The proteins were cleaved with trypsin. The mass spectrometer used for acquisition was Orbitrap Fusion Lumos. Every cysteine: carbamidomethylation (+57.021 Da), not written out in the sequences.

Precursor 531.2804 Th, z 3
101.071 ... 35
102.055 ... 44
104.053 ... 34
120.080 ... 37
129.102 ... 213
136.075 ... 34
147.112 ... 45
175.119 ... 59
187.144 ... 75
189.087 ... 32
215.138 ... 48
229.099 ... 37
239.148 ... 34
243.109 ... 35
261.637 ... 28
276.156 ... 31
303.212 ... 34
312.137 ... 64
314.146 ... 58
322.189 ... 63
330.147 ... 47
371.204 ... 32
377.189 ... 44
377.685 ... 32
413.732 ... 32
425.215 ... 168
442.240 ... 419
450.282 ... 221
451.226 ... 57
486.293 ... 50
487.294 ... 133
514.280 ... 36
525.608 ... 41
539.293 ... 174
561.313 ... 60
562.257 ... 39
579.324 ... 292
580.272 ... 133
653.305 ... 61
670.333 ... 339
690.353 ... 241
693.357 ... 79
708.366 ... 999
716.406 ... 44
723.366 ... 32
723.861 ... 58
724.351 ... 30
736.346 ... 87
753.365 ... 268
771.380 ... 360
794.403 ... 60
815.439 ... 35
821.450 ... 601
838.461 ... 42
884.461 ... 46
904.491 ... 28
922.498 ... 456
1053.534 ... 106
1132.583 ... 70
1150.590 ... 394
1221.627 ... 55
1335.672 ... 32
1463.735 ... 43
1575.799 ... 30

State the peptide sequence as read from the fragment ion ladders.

Since the precursor at m/z 531.2804 has charge 3+, its neutral mass is 1590.819 Da.

y series, read from the C-terminus, starting from water plus a proton (19.018):
y1 147.112: +128.094 = K
y2 303.212: +156.100 = R
y3 450.282: +147.070 = F
y4 579.324: +129.042 = E
y5 708.366: +129.042 = E
y6 821.450: +113.084 = L/I
y7 922.498: +101.048 = T
y8 1053.534: +131.036 = M
y9 1150.590: +97.056 = P
y10 1221.627: +71.037 = A
y11 1335.672: +114.045 = N
y12 1463.735: +128.063 = Q
Step from the final y ion to the whole peptide (MH+): 128.09 = K

b ladder (N-terminus first), start = proton (1.007):
b 371.204: +370.197 = residues not identified by this step
b 442.240: +71.036 = A
b 539.293: +97.053 = P
b 670.333: +131.040 = M
b 771.380: +101.047 = T
b 884.461: +113.081 = L/I

So the match is KQNAPMTLEEFRK, and its mass works out to 1590.819 Da. Note that the steps do not separate L from I.

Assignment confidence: almost certain, 99%
Annotation:
imm(Q)	101.071
imm(E)	102.055
imm(M)	104.053
b2-H2O++	120.080
y1-H2O	129.102
y1	147.112
TL-CO internal	187.144
TL internal	215.138
PM internal	229.099
b2-H2O	239.148
QN internal	243.109
b5-NH3++	261.637
y2	303.212
PMT-H2O internal	312.137
QNA internal	314.146
PMT internal	330.147
b3	371.204
b7-H2O++	377.189
b7-NH3++	377.685
b4-NH3	425.215
b4	442.240
y3	450.282
parent-NH3+++	525.608
b5	539.293
y4-H2O	561.313
EEFR internal	562.257
y4	579.324
b6-NH3	653.305
b6	670.333
y5-H2O	690.353
y5	708.366
b12++	723.366
y12-NH3++	723.861
b7-H2O	753.365
b7	771.380
y6	821.450
b8	884.461
y7-H2O	904.491
y7	922.498
y8	1053.534
y9-H2O	1132.583
y9	1150.590
y10	1221.627
y11	1335.672
y12	1463.735